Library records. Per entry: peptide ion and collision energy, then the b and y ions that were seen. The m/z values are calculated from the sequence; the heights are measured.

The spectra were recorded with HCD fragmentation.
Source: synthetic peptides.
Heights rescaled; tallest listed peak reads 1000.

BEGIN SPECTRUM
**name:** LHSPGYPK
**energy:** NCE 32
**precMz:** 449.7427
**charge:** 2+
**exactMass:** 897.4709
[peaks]
147.113[90] "y1"
244.166[886] "y2"
251.150[1000] "b2"
338.182[228] "b3"
393.201[560] "y7++"
407.229[88] "y3"
464.250[83] "y4"
492.257[43] "b5"
561.303[412] "y5"
648.335[714] "y6"
655.320[120] "b6"
752.373[7] "b7"
785.394[50] "y7"
END SPECTRUM

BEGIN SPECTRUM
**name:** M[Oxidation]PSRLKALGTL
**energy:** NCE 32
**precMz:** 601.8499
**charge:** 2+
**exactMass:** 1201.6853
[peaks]
132.102[1000] "y1"
233.150[715] "y2"
290.171[156] "y3"
400.726[474] "b7++"
457.268[839] "b8++"
485.779[321] "b9++"
536.303[841] "b10++"
729.408[645] "b6"
800.445[857] "b7"
913.529[437] "b8"
970.550[585] "b9"
1055.657[193] "y10"
END SPECTRUM

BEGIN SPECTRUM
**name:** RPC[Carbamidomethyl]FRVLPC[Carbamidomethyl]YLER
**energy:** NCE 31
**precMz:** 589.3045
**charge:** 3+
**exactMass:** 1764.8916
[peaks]
175.119[861] "y1"
254.161[39] "b2"
304.162[49] "y2"
359.184[269] "b5++"
408.719[54] "b6++"
417.246[37] "y3"
419.200[360] "y6++"
465.261[164] "b7++"
475.742[36] "y7++"
525.276[28] "y8++"
561.260[66] "b4"
580.309[306] "y4"
593.802[248] "b9++"
675.334[313] "b10++"
676.861[32] "y10++"
731.876[310] "b11++"
740.340[90] "y5"
796.397[912] "b12++"
805.403[1000] "y12++"
837.392[722] "y6"
950.476[86] "y7"
1049.545[100] "y8"
END SPECTRUM